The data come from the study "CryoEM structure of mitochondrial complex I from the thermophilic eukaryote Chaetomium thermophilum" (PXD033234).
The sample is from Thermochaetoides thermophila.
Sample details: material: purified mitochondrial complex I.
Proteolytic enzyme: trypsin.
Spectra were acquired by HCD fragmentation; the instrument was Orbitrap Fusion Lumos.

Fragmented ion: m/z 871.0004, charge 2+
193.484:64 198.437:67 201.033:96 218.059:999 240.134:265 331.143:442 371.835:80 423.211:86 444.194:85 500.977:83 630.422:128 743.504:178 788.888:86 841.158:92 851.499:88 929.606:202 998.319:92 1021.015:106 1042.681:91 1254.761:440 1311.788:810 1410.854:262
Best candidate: GC[Carbamidomethyl]IVGPDLSVLALSIVK
Match confidence: high, 99%
Modified residues: carbamidomethylation on C2
Formula: C78H137N19O23S
Calculated monoisotopic mass: 1739.9855 Da
Share of listed intensity explained: 73%
Backbone bonds with an ion: 8 of 16
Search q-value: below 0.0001
Source protein: 40S ribosomal protein S6 (CTHT_0005340, G0RY43)
Organism: Chaetomium thermophilum
Observed mass: 1739.986 Da
Identified fragments:
630.422 → y6
743.504 → y7
929.606 → y9
1042.681 → y10
1254.761 → y12
1311.788 → y13
1410.854 → y14
218.059 → b2
331.143 → b3